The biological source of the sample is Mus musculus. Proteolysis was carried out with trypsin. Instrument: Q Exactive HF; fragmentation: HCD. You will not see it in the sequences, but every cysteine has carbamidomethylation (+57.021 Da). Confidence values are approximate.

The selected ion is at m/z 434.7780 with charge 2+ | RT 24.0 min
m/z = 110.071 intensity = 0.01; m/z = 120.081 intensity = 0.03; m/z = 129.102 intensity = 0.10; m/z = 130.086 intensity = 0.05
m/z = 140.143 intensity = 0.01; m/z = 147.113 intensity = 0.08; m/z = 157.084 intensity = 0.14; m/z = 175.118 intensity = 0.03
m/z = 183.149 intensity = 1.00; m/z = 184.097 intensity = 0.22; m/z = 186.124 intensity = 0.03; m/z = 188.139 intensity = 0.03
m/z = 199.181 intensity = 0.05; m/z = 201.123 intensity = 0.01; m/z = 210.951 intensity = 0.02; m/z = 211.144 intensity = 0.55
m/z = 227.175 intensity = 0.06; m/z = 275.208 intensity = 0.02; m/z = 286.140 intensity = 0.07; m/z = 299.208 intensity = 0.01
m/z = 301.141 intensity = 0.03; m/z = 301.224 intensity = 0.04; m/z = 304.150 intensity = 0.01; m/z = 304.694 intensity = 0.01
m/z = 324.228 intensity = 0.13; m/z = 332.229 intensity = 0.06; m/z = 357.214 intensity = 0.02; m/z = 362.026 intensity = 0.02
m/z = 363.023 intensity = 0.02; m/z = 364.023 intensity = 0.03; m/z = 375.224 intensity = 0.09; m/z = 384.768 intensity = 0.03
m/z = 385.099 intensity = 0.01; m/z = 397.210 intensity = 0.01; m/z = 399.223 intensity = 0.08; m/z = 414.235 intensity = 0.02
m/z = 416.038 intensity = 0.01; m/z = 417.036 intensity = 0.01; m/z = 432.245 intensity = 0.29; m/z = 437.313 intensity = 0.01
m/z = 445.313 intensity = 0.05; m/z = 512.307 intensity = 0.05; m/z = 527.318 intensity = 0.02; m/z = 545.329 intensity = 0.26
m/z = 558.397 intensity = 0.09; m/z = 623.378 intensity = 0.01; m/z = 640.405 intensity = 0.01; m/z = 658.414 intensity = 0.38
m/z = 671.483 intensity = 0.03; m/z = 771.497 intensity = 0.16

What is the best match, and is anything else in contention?
PLLLGK[Succinyl]K
Certainty: 90%

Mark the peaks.
y1 (147.113), y2 (375.224), y3 (432.245), y4 (545.329), y5 (658.414), y6 (771.497), b2 (211.144), b3 (324.228), b4 (437.313), y1-H2O (129.102), y1-NH3 (130.086), y2-H2O (357.214), y3-H2O (414.235), y4-H2O (527.318), a2 (183.149), internal-LL-CO (199.181), internal-LL (227.175), internal-GK[Succinyl] (286.140), internal-LGK[Succinyl] (399.223), internal-LLGK[Succinyl] (512.307)

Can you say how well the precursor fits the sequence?
The error is -1.7 ppm, given a calculated m/z of 434.7788.

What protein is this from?
Malate dehydrogenase, mitochondrial (Mdh2, P08249), residues 291 to 297.

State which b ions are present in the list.
b2, b3 and b4.